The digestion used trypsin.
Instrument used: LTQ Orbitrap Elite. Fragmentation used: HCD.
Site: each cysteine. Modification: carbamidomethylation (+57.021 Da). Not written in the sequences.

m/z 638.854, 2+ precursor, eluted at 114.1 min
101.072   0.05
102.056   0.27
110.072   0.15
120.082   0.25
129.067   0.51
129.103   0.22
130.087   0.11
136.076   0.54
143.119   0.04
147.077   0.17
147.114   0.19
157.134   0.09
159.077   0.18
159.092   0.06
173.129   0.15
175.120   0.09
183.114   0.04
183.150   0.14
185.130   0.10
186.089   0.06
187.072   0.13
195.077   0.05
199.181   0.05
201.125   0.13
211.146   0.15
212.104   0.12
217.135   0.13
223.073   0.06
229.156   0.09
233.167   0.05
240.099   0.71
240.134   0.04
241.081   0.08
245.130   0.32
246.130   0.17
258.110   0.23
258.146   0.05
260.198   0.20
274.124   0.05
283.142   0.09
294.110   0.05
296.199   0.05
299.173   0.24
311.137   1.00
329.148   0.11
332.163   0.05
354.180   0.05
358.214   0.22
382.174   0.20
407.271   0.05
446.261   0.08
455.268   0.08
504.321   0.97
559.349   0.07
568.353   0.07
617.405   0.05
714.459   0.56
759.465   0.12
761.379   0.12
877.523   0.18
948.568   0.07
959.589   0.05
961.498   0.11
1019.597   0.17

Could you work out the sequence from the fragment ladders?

For the precursor at m/z 638.854 in charge state 2+, the neutral mass is 1275.693 Da.

y series from the C-terminal end, starting value H2O + H+ (19.018):
y1 147.114: +128.096 = K
y2 260.198: +113.084 = L/I
y3 407.271: +147.073 = F
y4 504.321: +97.050 = P
y5 617.405: +113.084 = L/I
y6 714.459: +97.054 = P
y7 877.523: +163.064 = Y
y8 948.568: +71.045 = A
y9 1019.597: +71.029 = A
What is left from the last y ion to MH+: 257.10 = a gap (could be A + W, or E + Q, in either order)

b ladder as read from the N-terminus, with a proton (1.007) as the base:
b2 258.110: +257.103 = a gap (could be A + W, or C(+57.02) + P, or E + Q, in either order)
b3 329.148: +71.038 = A

Together the steps give [257.103 Da]AAYPLPFLK, with each open stretch written as its mass. L = Leu or Ile.

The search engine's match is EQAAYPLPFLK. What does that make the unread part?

- EQ: calculated 257.101, observed 257.103
Peptide mass: 1275.686 Da (calculated).

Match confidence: 0.99
Peaks accounted for: 101.072: Q immonium, 102.056: a1, 120.082: F immonium, 129.103: y1-H2O, 130.087: y1-NH3, 136.076: Y immonium, 147.114: y1, 183.150: int. PL-CO, 211.146: int. PL, 217.135: int. PF-CO, 240.099: b2-H2O, 241.081: b2-NH3, 245.130: int. PF, 258.110: b2, 260.198: y2, 311.137: b3-H2O, 329.148: b3, 332.163: int. AYP, 358.214: int. LPF, 382.174: b4-H2O, 407.271: y3, 455.268: int. PLPF, 504.321: y4, 568.353: int. PLPFL, 617.405: y5, 714.459: y6, 877.523: y7, 948.568: y8, 1019.597: y9